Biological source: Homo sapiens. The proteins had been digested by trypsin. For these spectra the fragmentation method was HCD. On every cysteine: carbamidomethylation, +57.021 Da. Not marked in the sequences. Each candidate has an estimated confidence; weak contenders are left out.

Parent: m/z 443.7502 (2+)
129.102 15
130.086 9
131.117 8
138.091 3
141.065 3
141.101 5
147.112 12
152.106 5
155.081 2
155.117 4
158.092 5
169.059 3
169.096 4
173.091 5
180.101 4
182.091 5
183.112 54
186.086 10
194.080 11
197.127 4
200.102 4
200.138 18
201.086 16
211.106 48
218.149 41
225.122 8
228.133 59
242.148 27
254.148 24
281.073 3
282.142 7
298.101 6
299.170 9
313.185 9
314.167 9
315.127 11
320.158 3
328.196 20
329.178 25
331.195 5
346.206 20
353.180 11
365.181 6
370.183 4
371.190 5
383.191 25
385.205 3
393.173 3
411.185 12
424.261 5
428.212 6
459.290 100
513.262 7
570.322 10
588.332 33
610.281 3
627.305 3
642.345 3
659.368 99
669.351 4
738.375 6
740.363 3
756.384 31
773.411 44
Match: LNAELQAK
Chance of being right: 0.99
Elemental formula: C38H67N11O13
Precursor error: -6.9 ppm
Cleavages seen: 7 of 7
Protein's organism: Homo sapiens
Precursor neutral mass: 885.486 Da
Order not fixed by the main ion series: none
Explained peaks:
m/z 459.290: y4
m/z 659.368: y6
m/z 228.133: b2
m/z 211.106: b2-NH3
m/z 773.411: y7
m/z 218.149: y2
m/z 588.332: y5
m/z 756.384: y7-NH3
m/z 242.148: int LQ
m/z 329.178: y3-NH3
m/z 328.196: y3-H2O
m/z 346.206: y3
m/z 200.138: a2
m/z 201.086: int AE
m/z 129.102: y1-H2O
m/z 411.185: b4-NH3
m/z 147.112: y1
m/z 353.180: int ELQ-H2O
m/z 315.127: int NAE
m/z 186.086: int NA
m/z 570.322: y5-H2O
m/z 314.167: int AEL
m/z 313.185: int LQA
m/z 299.170: b3
m/z 130.086: y1-NH3
m/z 282.142: b3-NH3
m/z 428.212: b4
m/z 158.092: int NA-CO
m/z 173.091: int AE-CO
m/z 371.190: int ELQ
m/z 200.102: int QA
m/z 669.351: b6
m/z 642.345: y6-NH3